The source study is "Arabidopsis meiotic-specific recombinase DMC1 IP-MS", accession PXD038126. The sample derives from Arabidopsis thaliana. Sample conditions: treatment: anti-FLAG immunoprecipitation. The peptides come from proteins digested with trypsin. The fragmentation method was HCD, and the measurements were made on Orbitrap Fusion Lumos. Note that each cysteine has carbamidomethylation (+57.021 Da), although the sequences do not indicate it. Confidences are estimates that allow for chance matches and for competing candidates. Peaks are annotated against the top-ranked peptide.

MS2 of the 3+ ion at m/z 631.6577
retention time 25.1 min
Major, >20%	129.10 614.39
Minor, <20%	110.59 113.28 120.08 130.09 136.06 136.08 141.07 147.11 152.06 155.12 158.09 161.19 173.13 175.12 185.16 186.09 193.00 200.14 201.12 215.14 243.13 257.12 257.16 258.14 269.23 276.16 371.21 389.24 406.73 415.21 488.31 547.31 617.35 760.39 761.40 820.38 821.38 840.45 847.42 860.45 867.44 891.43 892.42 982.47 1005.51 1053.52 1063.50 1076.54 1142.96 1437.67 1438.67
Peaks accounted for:
147.11: y1 +K
276.16: y2 +E
389.24: y3 +L
488.31: y4 +V
617.35: y5 +E
867.44: y7 +SY
982.47: y8 +D
1053.52: y9 +A
1437.67: y13
847.42: y16(2+) +GAK
200.14: b2 +AK
257.16: b3 +G
840.45: b9
129.10: y1-H2O
130.09: y1-NH3
258.14: y2-H2O
120.08: b3-H2O(2+)
136.08: immonium Y
1438.67: y13 13C
Best candidate: AKGAKPESAADSYEVLEK
Match confidence: 99%
Could also be: n/a
Mods: none
Molecular formula: C82H133N21O30
Precursor error: -0.8 ppm
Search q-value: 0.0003